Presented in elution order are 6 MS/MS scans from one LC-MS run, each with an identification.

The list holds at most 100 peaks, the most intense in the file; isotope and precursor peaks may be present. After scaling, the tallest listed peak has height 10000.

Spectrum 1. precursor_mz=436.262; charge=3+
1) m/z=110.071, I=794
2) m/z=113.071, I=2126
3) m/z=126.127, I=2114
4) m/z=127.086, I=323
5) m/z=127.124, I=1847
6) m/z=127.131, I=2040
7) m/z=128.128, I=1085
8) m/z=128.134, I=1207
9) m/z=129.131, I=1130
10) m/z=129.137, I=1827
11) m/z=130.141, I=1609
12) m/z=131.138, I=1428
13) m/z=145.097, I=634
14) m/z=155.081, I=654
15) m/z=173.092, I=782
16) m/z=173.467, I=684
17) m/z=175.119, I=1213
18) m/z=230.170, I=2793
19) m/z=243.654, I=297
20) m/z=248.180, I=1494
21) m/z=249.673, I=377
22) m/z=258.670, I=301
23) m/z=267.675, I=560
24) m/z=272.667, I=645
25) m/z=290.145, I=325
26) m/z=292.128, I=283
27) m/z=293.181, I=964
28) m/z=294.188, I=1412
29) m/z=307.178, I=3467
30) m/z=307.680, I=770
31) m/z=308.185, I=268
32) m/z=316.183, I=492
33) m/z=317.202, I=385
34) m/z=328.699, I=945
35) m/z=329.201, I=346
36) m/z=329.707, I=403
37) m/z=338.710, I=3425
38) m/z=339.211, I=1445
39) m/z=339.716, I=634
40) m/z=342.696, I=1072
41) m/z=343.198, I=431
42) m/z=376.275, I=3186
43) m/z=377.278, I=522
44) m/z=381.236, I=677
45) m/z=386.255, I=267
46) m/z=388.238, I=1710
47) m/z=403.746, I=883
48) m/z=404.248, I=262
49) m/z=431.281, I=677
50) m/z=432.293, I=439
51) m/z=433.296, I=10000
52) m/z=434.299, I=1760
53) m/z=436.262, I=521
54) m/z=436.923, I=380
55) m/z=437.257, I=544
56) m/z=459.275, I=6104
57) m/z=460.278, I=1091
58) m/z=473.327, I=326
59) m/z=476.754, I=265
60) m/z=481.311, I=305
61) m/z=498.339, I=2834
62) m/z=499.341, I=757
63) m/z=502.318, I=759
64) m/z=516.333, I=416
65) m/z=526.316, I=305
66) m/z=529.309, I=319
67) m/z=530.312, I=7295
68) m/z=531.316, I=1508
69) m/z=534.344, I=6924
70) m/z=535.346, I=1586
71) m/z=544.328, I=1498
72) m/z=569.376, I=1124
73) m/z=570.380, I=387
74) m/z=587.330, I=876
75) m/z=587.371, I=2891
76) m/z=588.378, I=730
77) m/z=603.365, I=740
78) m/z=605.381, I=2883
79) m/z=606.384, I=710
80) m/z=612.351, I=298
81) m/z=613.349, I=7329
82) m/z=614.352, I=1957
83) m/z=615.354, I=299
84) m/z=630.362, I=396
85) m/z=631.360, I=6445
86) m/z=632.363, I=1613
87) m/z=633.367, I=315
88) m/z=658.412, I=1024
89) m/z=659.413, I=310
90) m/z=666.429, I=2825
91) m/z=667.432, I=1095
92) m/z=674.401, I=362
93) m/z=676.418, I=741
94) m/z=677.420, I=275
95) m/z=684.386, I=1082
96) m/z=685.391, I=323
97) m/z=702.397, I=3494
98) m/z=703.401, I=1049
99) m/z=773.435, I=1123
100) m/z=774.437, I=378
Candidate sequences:
1. [+229.1629]-SAAATAATGK[+229.1629], probability 99%
Mods: a TMT 6/10/11-plex tag on the N-terminus and a TMT 6/10/11-plex tag on K10
Calculated monoisotopic mass: 1305.7658 Da
Precursor neutral mass: 1305.764 Da
Peaks accounted for: 376.28 y1 | 433.30 y2 | 534.34 y3 | 267.68 y3++ | 605.38 y4 | 676.42 y5 | 338.71 y5++ | 317.20 b1 | 388.24 b2 | 459.28 b3 | 530.31 b4 | 631.36 b5 | 702.40 b6 | 773.44 b7 | 516.33 y3-H2O | 258.67 y3-H2O++ | 587.37 y4-H2O | 294.19 y4-H2O++ | 658.41 y5-H2O | 329.71 y5-H2O++ | 613.35 b5-H2O | 684.39 b6-H2O | 431.28 a3 | 502.32 a4 | 603.37 a5 | 674.40 a6 | 436.26 prec+++ | 145.10 internal AT-CO | 155.08 internal AT-H2O | 173.09 internal AT | 230.17 cleaved tag | 126.13 reporter ion | 127.12 reporter ion | 127.13 reporter ion | 128.13 reporter ion | 128.13 reporter ion | 129.13 reporter ion | 129.14 reporter ion | 130.14 reporter ion | 131.14 reporter ion | 339.21 y5++ iso1 | 377.28 y1 iso1 | 434.30 y2 iso1 | 460.28 b3 iso1 | 531.32 b4 iso1 | 535.35 y3 iso1 | 588.38 y4-H2O iso1 | 606.38 y4 iso1 | 614.35 b5-H2O iso1 | 615.35 b5-H2O iso2 | 632.36 b5 iso1 | 633.37 b5 iso2 | 659.41 y5-H2O iso1 | 677.42 y5 iso1 | 685.39 b6-H2O iso1 | 703.40 b6 iso1 | 774.44 b7 iso1

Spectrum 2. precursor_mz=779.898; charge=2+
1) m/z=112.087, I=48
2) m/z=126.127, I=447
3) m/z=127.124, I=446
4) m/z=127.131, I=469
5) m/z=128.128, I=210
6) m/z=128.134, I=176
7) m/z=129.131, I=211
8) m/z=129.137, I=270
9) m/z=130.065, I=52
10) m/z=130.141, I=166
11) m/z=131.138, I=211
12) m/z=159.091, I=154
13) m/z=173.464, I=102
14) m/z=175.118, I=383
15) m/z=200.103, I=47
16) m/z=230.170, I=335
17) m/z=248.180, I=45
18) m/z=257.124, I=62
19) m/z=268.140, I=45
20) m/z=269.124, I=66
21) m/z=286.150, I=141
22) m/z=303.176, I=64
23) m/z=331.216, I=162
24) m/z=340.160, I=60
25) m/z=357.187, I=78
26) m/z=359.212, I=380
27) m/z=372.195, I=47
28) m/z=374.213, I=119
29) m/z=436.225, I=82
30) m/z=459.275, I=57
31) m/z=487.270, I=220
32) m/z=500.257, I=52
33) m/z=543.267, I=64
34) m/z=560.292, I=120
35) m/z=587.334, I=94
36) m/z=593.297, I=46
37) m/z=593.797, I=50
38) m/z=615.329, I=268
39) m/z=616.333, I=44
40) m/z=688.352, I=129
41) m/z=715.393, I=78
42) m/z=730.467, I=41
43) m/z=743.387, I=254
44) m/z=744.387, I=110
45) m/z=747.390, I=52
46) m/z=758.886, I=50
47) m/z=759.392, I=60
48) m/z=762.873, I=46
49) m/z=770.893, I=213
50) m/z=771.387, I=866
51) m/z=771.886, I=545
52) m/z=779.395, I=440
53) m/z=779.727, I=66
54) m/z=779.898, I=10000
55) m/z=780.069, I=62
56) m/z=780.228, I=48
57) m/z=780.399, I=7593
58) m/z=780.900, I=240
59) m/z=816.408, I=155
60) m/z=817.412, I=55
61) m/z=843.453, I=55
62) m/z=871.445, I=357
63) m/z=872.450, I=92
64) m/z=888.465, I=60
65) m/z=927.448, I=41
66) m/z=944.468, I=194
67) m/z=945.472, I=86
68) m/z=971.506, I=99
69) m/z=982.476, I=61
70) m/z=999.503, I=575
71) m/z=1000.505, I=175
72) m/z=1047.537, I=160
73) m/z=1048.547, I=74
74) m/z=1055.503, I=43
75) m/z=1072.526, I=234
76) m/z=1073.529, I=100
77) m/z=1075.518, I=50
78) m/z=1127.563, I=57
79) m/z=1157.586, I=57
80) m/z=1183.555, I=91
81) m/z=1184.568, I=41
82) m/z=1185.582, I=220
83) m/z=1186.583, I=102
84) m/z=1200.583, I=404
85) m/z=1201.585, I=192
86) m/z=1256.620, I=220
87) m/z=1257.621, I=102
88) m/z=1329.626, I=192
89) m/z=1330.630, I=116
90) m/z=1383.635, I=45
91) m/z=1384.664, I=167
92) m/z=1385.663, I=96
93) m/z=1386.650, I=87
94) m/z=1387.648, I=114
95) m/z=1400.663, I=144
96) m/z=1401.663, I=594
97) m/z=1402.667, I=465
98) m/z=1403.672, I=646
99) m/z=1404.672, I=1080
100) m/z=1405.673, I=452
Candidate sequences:
1. [+229.1629]-EQQQQQWAQR, probability 99%
Mods: a TMT 6/10/11-plex tag on the N-terminus
Calculated monoisotopic mass: 1557.7851 Da
Precursor neutral mass: 1557.781 Da
Peaks accounted for: 175.12 y1 | 303.18 y2 | 374.21 y3 | 560.29 y4 | 688.35 y5 | 816.41 y6 | 944.47 y7 | 1072.53 y8 | 1200.58 y9 | 359.21 b1 | 487.27 b2 | 615.33 b3 | 743.39 b4 | 871.45 b5 | 999.50 b6 | 1185.58 b7 | 1256.62 b8 | 1384.66 b9 | 286.15 y2-NH3 | 357.19 y3-NH3 | 543.27 y4-NH3 | 927.45 y7-NH3 | 1055.50 y8-NH3 | 1183.56 y9-NH3 | 982.48 b6-NH3 | 331.22 a1 | 459.28 a2 | 587.33 a3 | 715.39 a4 | 843.45 a5 | 971.51 a6 | 1157.59 a7 | 770.89 prec-H2O++ | 771.39 prec-NH3++ | 779.90 prec++ | 200.10 internal AQ | 257.12 internal QQ | 112.09 imm(R-NH3) | 159.09 imm(W) | 230.17 cleaved tag | 126.13 reporter ion | 127.12 reporter ion | 127.13 reporter ion | 128.13 reporter ion | 128.13 reporter ion | 129.13 reporter ion | 129.14 reporter ion | 130.14 reporter ion | 131.14 reporter ion | 616.33 b3 iso1 | 744.39 b4 iso1 | 771.89 prec-NH3++ iso1 | 780.40 prec++ iso1 | 780.90 prec++ iso2 | 817.41 y6 iso1 | 872.45 b5 iso1 | 945.47 y7 iso1 | 1000.51 b6 iso1 | 1073.53 y8 iso1 | 1184.57 y9-NH3 iso1 | 1186.58 b7 iso1 | 1201.59 y9 iso1 | 1257.62 b8 iso1 | 1385.66 b9 iso1

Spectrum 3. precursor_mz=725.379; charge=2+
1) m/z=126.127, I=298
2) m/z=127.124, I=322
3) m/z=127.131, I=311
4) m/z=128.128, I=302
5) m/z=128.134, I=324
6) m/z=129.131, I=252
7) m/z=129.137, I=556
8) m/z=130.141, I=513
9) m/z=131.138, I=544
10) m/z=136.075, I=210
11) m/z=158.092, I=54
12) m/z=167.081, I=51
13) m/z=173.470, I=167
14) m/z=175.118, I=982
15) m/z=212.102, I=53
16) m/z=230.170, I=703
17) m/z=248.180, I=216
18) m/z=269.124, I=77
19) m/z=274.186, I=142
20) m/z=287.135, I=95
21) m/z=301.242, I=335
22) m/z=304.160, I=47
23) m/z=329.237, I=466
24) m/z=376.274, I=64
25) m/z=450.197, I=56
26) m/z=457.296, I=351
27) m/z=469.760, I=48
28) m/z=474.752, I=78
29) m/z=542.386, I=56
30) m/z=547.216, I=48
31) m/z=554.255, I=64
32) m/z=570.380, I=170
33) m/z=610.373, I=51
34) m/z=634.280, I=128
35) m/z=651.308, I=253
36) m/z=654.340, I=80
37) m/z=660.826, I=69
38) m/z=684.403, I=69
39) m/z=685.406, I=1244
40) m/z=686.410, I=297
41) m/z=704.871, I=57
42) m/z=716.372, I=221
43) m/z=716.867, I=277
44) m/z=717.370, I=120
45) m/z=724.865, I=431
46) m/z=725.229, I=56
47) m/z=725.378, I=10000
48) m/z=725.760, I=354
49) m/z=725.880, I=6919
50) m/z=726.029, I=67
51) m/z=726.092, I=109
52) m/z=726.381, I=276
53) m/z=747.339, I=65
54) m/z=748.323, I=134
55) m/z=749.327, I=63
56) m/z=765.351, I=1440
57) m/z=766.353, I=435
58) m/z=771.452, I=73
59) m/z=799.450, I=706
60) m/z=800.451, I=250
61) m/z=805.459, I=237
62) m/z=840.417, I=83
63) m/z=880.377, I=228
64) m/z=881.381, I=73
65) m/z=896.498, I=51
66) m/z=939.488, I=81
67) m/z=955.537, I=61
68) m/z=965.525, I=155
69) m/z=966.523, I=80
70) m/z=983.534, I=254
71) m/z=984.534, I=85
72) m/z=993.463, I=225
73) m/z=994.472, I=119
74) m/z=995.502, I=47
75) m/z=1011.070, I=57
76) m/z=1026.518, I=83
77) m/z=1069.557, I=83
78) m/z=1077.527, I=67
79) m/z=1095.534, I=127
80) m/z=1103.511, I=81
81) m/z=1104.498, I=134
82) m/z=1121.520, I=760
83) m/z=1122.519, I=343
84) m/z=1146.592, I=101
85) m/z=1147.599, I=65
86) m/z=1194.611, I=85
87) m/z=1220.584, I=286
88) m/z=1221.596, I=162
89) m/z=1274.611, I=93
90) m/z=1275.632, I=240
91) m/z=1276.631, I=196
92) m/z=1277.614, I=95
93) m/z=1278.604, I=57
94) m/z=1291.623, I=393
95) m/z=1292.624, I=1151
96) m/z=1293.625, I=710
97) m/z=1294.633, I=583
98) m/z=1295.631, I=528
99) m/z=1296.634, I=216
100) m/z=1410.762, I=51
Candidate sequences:
1. [+229.1629]-VQLDNPSYER, probability 99%
Mods: a TMT 6/10/11-plex tag on the N-terminus
Calculated monoisotopic mass: 1448.7462 Da
Precursor neutral mass: 1448.743 Da
Peaks accounted for: 175.12 y1 | 304.16 y2 | 554.26 y4 | 651.31 y5 | 765.35 y6 | 880.38 y7 | 993.46 y8 | 1121.52 y9 | 329.24 b1 | 457.30 b2 | 570.38 b3 | 685.41 b4 | 799.45 b5 | 896.50 b6 | 983.53 b7 | 1146.59 b8 | 1275.63 b9 | 158.09 y1-NH3 | 287.14 y2-NH3 | 450.20 y3-NH3 | 634.28 y5-NH3 | 747.34 y6-H2O | 748.32 y6-NH3 | 1103.51 y9-H2O | 1104.50 y9-NH3 | 965.53 b7-H2O | 301.24 a1 | 542.39 a3 | 771.45 a5 | 955.54 a7 | 716.37 prec-H2O++ | 716.87 prec-NH3++ | 725.38 prec++ | 212.10 internal NP | 136.08 imm(Y) | 230.17 cleaved tag | 126.13 reporter ion | 127.12 reporter ion | 127.13 reporter ion | 128.13 reporter ion | 128.13 reporter ion | 129.13 reporter ion | 129.14 reporter ion | 130.14 reporter ion | 131.14 reporter ion | 686.41 b4 iso1 | 717.37 prec-NH3++ iso1 | 725.88 prec++ iso1 | 726.38 prec++ iso2 | 749.33 y6-NH3 iso1 | 766.35 y6 iso1 | 800.45 b5 iso1 | 881.38 y7 iso1 | 966.52 b7-H2O iso1 | 984.53 b7 iso1 | 994.47 y8 iso1 | 1122.52 y9 iso1 | 1147.60 b8 iso1 | 1276.63 b9 iso1

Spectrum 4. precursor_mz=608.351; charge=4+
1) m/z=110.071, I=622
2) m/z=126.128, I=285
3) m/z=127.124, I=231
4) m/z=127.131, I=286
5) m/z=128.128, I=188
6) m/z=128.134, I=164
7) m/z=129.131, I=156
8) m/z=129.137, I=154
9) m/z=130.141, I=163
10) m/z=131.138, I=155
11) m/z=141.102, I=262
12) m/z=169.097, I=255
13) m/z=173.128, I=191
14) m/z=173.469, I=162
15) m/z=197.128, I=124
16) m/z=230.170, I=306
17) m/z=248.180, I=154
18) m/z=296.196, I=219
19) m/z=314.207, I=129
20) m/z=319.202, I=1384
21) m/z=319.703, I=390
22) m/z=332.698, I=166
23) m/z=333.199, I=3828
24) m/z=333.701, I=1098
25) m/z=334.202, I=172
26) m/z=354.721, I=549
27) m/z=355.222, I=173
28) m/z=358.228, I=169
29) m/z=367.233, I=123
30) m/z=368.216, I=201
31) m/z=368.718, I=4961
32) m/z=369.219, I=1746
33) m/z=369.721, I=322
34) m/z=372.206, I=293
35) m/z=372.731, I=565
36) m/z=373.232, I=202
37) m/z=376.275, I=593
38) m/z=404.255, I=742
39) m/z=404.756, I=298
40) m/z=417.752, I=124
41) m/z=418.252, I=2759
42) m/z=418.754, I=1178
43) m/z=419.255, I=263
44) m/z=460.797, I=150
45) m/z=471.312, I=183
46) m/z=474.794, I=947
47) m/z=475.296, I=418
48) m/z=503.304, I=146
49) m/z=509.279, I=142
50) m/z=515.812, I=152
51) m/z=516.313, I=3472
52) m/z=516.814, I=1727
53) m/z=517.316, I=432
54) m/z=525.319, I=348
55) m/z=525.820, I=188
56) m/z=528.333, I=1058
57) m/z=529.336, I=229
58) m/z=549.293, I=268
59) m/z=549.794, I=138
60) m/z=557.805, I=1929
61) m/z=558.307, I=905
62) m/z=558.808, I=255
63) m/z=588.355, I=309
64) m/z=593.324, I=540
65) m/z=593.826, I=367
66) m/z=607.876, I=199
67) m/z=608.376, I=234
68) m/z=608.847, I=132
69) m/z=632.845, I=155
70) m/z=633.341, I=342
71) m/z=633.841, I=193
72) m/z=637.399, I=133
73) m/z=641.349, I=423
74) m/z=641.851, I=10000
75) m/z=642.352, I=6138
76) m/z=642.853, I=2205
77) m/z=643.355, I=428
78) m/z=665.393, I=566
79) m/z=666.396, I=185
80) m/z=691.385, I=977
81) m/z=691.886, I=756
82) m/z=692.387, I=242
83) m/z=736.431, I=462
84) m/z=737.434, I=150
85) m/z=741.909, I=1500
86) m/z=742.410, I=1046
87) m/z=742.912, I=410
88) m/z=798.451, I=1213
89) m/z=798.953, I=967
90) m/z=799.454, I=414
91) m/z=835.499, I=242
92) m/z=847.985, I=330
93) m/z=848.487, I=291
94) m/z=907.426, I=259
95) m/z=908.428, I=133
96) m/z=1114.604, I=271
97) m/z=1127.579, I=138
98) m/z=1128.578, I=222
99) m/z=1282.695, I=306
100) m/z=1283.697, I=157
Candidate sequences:
1. [+229.1629]-QIGHAVLTVPAPASDRPDK[+229.1629], probability 99%
Mods: a TMT 6/10/11-plex tag on the N-terminus and a TMT 6/10/11-plex tag on K19
Calculated monoisotopic mass: 2429.3796 Da
Precursor neutral mass: 2429.375 Da
Peaks accounted for: 376.28 y1 | 588.36 y3 | 372.73 y4++ | 509.28 y7++ | 1114.60 y8 | 557.81 y8++ | 372.21 y8+++ | 593.32 y9++ | 1282.70 y10 | 641.85 y10++ | 691.39 y11++ | 741.91 y12++ | 798.45 y13++ | 847.99 y14++ | 358.23 b1 | 471.31 b2 | 528.33 b3 | 665.39 b4 | 333.20 b4++ | 736.43 b5 | 368.72 b5++ | 835.50 b6 | 418.25 b6++ | 474.79 b7++ | 525.32 b8++ | 549.29 y8-NH3++ | 632.85 y10-H2O++ | 633.34 y10-NH3++ | 516.31 b8-H2O++ | 637.40 a4 | 141.10 internal PA-CO | 169.10 internal PA | 197.13 internal VP | 296.20 internal VLT-H2O | 314.21 internal VLT | 110.07 imm(H) | 230.17 cleaved tag | 126.13 reporter ion | 127.12 reporter ion | 127.13 reporter ion | 128.13 reporter ion | 128.13 reporter ion | 129.13 reporter ion | 129.14 reporter ion | 130.14 reporter ion | 131.14 reporter ion | 333.70 b4++ iso1 | 334.20 b4++ iso2 | 369.22 b5++ iso1 | 369.72 b5++ iso2 | 373.23 y4++ iso1 | 418.75 b6++ iso1 | 419.26 b6++ iso2 | 475.30 b7++ iso1 | 516.81 b8-H2O++ iso1 | 517.32 b8-H2O++ iso2 | 525.82 b8++ iso1 | 529.34 b3 iso1 | 549.79 y8-NH3++ iso1 | 558.31 y8++ iso1 | 558.81 y8++ iso2 | 593.83 y9++ iso1 | 633.84 y10-NH3++ iso1 | 642.35 y10++ iso1 | 642.85 y10++ iso2 | 643.36 y10++ iso3 | 666.40 b4 iso1 | 691.89 y11++ iso1 | 692.39 y11++ iso2 | 737.43 b5 iso1 | 742.41 y12++ iso1 | 742.91 y12++ iso2 | 798.95 y13++ iso1 | 799.45 y13++ iso2 | 848.49 y14++ iso1 | 1283.70 y10 iso1

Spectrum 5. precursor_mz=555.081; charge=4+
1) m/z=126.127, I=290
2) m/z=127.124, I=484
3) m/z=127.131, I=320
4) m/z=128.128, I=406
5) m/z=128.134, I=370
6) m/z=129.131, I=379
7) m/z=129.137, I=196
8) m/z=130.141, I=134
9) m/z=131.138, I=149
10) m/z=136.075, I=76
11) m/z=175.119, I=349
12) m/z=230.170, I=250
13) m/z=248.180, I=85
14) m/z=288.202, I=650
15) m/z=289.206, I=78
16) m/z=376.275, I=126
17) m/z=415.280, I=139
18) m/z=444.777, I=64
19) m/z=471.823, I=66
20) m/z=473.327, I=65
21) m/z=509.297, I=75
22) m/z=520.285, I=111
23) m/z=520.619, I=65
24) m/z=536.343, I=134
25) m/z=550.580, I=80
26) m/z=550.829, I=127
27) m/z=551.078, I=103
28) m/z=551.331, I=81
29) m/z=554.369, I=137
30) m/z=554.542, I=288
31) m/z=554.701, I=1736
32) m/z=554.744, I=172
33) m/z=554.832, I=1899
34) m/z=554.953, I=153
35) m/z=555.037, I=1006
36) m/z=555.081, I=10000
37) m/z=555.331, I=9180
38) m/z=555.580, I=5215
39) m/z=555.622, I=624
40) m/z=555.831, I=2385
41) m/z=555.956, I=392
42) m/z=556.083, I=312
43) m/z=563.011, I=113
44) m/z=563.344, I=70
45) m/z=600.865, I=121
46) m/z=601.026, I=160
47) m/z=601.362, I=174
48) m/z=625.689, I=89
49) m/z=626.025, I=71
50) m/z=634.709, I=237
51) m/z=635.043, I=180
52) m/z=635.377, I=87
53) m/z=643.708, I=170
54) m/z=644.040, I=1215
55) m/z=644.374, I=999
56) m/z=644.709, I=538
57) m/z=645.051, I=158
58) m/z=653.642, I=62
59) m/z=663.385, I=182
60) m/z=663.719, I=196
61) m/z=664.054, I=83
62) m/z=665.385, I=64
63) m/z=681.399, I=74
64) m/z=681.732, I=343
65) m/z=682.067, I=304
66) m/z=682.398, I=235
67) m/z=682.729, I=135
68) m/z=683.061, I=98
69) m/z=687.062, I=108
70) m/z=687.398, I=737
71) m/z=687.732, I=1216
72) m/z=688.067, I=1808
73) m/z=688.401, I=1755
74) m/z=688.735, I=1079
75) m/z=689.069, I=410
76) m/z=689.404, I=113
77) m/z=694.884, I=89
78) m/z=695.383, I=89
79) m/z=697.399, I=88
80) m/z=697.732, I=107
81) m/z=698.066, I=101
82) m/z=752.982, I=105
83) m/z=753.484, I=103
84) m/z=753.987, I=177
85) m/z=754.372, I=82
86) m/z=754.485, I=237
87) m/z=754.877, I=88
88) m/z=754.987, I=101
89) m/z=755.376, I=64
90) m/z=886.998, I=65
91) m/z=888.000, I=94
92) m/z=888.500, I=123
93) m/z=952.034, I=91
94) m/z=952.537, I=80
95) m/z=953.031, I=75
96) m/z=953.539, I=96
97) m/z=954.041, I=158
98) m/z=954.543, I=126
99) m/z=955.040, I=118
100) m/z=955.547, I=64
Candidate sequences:
1. [+229.1629]-LK[+229.1629]ELEEEK[+229.1629]NELR, probability 99%
Mods: a TMT 6/10/11-plex tag on the N-terminus, a TMT 6/10/11-plex tag on K2 and a TMT 6/10/11-plex tag on K8
Calculated monoisotopic mass: 2216.2985 Da
Precursor neutral mass: 2216.295 Da
Peaks accounted for: 175.12 y1 | 288.20 y2 | 444.78 y5++ | 509.30 y6++ | 694.88 y9++ | 625.69 y11+++ | 415.28 b3++ | 471.82 b4++ | 536.34 b5++ | 600.87 b6++ | 665.39 b7++ | 563.01 b8+++ | 601.03 b9+++ | 644.04 b10+++ | 681.73 b11+++ | 550.58 prec-H2O++++ | 550.83 prec-NH3++++ | 555.08 prec++++ | 230.17 cleaved tag | 126.13 reporter ion | 127.12 reporter ion | 127.13 reporter ion | 128.13 reporter ion | 128.13 reporter ion | 129.13 reporter ion | 129.14 reporter ion | 130.14 reporter ion | 131.14 reporter ion | 289.21 y2 iso1 | 551.08 prec-NH3++++ iso1 | 551.33 prec-NH3++++ iso2 | 555.33 prec++++ iso1 | 555.58 prec++++ iso2 | 555.83 prec++++ iso3 | 563.34 b8+++ iso1 | 601.36 b9+++ iso1 | 626.03 y11+++ iso1 | 644.37 b10+++ iso1 | 644.71 b10+++ iso2 | 682.07 b11+++ iso1 | 682.40 b11+++ iso2 | 682.73 b11+++ iso3 | 695.38 y9++ iso1

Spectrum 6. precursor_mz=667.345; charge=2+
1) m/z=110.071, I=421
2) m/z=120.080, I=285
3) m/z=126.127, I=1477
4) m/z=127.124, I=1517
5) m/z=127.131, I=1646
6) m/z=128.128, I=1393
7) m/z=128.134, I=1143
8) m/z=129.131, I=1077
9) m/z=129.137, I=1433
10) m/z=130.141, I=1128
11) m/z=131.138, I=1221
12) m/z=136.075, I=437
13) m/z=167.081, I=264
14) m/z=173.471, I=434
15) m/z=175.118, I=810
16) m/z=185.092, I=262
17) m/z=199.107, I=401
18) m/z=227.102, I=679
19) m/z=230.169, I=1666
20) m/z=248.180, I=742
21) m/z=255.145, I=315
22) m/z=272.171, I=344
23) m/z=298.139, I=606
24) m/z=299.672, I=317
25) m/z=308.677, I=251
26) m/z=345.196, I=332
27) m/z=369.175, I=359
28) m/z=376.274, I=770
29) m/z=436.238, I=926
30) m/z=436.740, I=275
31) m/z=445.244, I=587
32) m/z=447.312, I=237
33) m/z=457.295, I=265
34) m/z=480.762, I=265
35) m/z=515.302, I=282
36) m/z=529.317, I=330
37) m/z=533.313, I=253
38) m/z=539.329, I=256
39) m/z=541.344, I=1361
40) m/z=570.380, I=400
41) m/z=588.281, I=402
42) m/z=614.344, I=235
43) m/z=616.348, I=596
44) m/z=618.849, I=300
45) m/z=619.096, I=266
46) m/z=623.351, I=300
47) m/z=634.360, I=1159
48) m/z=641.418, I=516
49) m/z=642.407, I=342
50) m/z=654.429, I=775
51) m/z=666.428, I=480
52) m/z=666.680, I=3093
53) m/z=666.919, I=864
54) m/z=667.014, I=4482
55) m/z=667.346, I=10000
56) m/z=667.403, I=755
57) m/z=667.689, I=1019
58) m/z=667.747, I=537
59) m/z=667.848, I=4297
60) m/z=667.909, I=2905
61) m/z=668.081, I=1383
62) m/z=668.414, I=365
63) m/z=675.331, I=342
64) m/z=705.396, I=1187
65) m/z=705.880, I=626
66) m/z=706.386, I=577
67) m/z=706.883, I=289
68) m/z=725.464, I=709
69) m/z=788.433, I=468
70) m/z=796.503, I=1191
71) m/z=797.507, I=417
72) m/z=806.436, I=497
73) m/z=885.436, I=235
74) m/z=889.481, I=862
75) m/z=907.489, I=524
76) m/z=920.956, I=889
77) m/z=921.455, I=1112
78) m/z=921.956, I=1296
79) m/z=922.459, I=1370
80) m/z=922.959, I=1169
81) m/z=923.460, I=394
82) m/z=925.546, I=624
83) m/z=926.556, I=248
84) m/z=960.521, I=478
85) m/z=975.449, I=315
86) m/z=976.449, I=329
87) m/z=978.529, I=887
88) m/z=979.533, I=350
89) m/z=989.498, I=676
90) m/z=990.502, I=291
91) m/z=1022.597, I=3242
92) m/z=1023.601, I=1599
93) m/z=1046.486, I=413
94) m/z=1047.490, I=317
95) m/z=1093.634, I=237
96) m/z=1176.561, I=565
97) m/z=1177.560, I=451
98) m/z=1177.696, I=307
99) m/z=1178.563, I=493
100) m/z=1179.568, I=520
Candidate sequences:
1. [+229.1629]-DGLC[+57.0215]WGGALR, probability 90%
Mods: a TMT 6/10/11-plex tag on the N-terminus and carbamidomethylation on C4
Calculated monoisotopic mass: 1332.6811 Da
Precursor neutral mass: 1332.675 Da
Peaks accounted for: 175.12 y1 | 989.50 y9 | 345.20 b1 | 515.30 b3 | 675.33 b4 | 975.45 b7 | 1046.49 b8 | 667.35 prec++ | 230.17 cleaved tag | 126.13 reporter ion | 127.12 reporter ion | 127.13 reporter ion | 128.13 reporter ion | 128.13 reporter ion | 129.13 reporter ion | 129.14 reporter ion | 130.14 reporter ion | 131.14 reporter ion | 976.45 b7 iso1 | 990.50 y9 iso1 | 1047.49 b8 iso1
Further peaks fit a co-eluting peptide: [+229.1629]-TTTTATTAPEAALGVLPR, 3+, precursor 667.38. Ions: 272.17 y2 | 533.31 b3 | 541.34 y5 | 634.36 b4 | 654.43 y6 | 705.40 b5 | 725.46 y7 | 796.50 y8 | 907.49 b7 | 925.55 y9 | 978.53 b8 | 1022.60 y10 | 1093.63 y11

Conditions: Origin (species): Thermochaetoides thermophila. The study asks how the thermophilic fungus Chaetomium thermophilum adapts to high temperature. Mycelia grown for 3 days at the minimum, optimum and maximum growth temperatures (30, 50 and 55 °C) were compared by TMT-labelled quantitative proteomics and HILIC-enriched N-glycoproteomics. Sample conditions: strain: CGMCC 3.17990; material: mycelium; medium: CCM medium; time: 3 days growth; temperature: 30, 50 and 55 °C mixed in one TMT set; fraction: 11. Enzyme: trypsin. Instrument = Q Exactive Plus; fragmentation = HCD.